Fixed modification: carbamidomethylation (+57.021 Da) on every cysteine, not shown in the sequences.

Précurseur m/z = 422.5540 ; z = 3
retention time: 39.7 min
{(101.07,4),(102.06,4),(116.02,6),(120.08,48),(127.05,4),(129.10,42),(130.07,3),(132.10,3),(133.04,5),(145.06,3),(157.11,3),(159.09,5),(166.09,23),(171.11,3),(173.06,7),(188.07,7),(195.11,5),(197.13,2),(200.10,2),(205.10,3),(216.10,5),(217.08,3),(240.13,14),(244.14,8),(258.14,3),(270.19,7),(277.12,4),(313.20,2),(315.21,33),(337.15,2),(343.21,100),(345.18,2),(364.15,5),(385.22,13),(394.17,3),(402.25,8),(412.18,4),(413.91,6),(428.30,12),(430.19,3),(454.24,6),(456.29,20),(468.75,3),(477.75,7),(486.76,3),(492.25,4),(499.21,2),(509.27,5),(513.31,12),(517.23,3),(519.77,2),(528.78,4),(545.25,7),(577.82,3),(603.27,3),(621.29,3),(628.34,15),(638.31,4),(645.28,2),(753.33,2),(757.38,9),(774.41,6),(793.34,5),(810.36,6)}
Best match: RSVLGDEKSQF (0.99)
Cleavages seen: 8 of 10
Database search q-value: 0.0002
Protein: Citron Rho-interacting kinase (CIT, O14578)
Position in protein: 1047-1057
Stretches of unproven order: R1-S2, K8-S9
Peak labels: Imm-Q (101.07), Imm-E (102.06), Imm-F (120.08), internal-GD-CO (145.06), y1 (166.09), internal-LG (171.11), internal-GD (173.06), internal-SQ (216.10), internal-EK-H2O (240.13), b2 (244.14), internal-EK (258.14), y2-NH3 (277.12), a3 (315.21), b3 (343.21), internal-EKS (345.18), y3-NH3 (364.15), a4 (428.30), internal-GDEK (430.19), b4 (456.29), b9-H2O++ (477.75), b9++ (486.76), y4-NH3 (492.25), y4 (509.27), b5 (513.31), y5-NH3 (621.29), b6 (628.34), y5 (638.31), y6 (753.33), b7 (757.38), y7-NH3 (793.34), y7 (810.36)

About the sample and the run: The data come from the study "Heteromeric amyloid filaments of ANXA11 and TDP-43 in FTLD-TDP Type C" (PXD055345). Material from Homo sapiens was analysed. Sample details: material: prefrontal cortex, sarkosyl-insoluble filament extract; clinical group: FTLD-TDP type C; extract: sarkosyl-insoluble, chymotrypsin digest; fraction: 2. Digestion protease: chymotrypsin. Note that the data were acquired on Q Exactive Plus with HCD fragmentation.